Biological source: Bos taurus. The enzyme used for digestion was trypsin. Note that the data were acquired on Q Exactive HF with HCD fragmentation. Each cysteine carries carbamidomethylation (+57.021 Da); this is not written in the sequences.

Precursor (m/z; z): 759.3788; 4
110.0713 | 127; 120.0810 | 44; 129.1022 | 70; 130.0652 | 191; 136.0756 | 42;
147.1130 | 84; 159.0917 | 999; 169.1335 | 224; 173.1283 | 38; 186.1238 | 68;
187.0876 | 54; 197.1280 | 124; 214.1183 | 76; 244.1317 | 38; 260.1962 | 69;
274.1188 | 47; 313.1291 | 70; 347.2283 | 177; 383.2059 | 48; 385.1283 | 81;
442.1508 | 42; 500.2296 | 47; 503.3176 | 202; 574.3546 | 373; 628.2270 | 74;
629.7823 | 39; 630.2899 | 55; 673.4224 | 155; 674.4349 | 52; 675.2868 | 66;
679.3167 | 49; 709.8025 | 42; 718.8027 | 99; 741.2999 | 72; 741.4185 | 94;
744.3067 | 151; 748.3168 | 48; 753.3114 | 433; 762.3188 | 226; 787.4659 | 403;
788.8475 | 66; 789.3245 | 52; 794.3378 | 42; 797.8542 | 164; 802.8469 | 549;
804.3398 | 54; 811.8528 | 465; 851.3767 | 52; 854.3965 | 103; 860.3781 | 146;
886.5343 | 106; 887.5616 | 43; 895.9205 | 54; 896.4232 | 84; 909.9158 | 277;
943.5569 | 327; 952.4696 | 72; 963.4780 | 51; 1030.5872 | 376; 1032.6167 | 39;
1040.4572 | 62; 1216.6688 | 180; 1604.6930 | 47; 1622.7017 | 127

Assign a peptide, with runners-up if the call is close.
SCHGWILGEHGDSSVPVWSGVNVAGVSLK (prob. 99%)

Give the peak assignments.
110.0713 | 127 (immonium H); 120.0810 | 44 (?); 129.1022 | 70 (y1-H2O); 130.0652 | 191 (?); 136.0756 | 42 (?);
147.1130 | 84 (y1); 159.0917 | 999 (immonium W); 169.1335 | 224 (internal VP-CO); 173.1283 | 38 (?); 186.1238 | 68 (internal VN-CO);
187.0876 | 54 (?); 197.1280 | 124 (internal VP); 214.1183 | 76 (internal VN); 244.1317 | 38 (?); 260.1962 | 69 (y2);
274.1188 | 47 (internal WS); 313.1291 | 70 (?); 347.2283 | 177 (y3); 383.2059 | 48 (internal PVW); 385.1283 | 81 (b3);
442.1508 | 42 (b4); 500.2296 | 47 (?); 503.3176 | 202 (y5); 574.3546 | 373 (y6); 628.2270 | 74 (b5);
629.7823 | 39 (?); 630.2899 | 55 (?); 673.4224 | 155 (y7); 674.4349 | 52 (?); 675.2868 | 66 (b12^2+);
679.3167 | 49 (?); 709.8025 | 42 (b13-H2O^2+); 718.8027 | 99 (b13^2+); 741.2999 | 72 (?); 741.4185 | 94 (?);
744.3067 | 151 (?); 748.3168 | 48 (?); 753.3114 | 433 (b14-H2O^2+); 762.3188 | 226 (b14^2+); 787.4659 | 403 (y8);
788.8475 | 66 (?); 789.3245 | 52 (?); 794.3378 | 42 (?); 797.8542 | 164 (?); 802.8469 | 549 (b15-H2O^2+);
804.3398 | 54 (?); 811.8528 | 465 (b15^2+); 851.3767 | 52 (b16-H2O^2+); 854.3965 | 103 (b7); 860.3781 | 146 (b16^2+);
886.5343 | 106 (y9); 887.5616 | 43 (?); 895.9205 | 54 (?); 896.4232 | 84 (?); 909.9158 | 277 (b17^2+);
943.5569 | 327 (y10); 952.4696 | 72 (?); 963.4780 | 51 (?); 1030.5872 | 376 (y11); 1032.6167 | 39 (?);
1040.4572 | 62 (b9); 1216.6688 | 180 (y12); 1604.6930 | 47 (b15-H2O); 1622.7017 | 127 (b15)

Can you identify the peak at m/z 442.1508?
For m/z 442.1508, the assignment is b4: the first 4 residues (SCHG), charge 1+.

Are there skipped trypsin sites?
None present.

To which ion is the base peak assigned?
The peak at m/z 159.0917 belongs to immonium W, i.e. the immonium ion of tryptophan.

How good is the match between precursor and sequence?
The theoretical m/z is 759.3764, which gives an error of +3.1 ppm.